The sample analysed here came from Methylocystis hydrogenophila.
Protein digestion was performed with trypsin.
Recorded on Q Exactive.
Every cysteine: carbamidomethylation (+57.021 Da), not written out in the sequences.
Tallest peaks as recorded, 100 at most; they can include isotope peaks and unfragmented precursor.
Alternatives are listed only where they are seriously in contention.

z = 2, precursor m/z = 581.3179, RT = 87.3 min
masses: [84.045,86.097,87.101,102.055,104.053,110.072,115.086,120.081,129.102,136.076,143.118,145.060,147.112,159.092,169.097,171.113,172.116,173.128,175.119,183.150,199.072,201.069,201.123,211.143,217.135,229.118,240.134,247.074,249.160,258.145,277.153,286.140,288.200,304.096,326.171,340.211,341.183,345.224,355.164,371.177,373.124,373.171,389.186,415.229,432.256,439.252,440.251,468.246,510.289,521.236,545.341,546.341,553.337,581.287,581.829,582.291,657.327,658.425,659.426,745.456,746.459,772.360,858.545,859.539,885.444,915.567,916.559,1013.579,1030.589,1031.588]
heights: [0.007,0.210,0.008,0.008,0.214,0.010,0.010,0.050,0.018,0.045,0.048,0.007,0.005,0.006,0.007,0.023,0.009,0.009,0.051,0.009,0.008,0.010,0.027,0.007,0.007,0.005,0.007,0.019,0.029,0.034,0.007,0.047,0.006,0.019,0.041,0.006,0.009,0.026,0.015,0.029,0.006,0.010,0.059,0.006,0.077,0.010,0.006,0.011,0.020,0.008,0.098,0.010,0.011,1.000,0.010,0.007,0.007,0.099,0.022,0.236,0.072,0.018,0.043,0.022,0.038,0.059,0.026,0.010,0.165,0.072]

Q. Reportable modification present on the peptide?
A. None to report.

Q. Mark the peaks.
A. 175.119 y1 +R, 288.200 y2 +L, 345.224 y3 +G, 432.256 y4 +S, 545.341 y5 +I, 658.425 y6 +L, 745.456 y7 +S, 858.545 y8 +L, 915.567 y9 +G, 1030.589 y10 +D, 247.074 b2 +MD, 304.096 b3 +G, 415.229 y4-NH3, 143.118 internal-GL-CO, 145.060 internal-SG, 171.113 internal-GL, 173.128 internal-LS-CO, 201.123 internal-LS, 240.134 internal-GLS-H2O, 258.145 internal-GLS, 286.140 internal-DGL, 373.171 internal-DGLS, 86.097 L/I immonium, 104.053 M immonium, 87.101 L/I immonium isotope, 546.341 y5 isotope, 659.426 y6 isotope, 746.459 y7 isotope, 1031.588 y10 isotope

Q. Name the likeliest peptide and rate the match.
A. MDGLSLISGLR
Estimated confidence: 99%

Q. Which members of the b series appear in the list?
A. b2 and b3.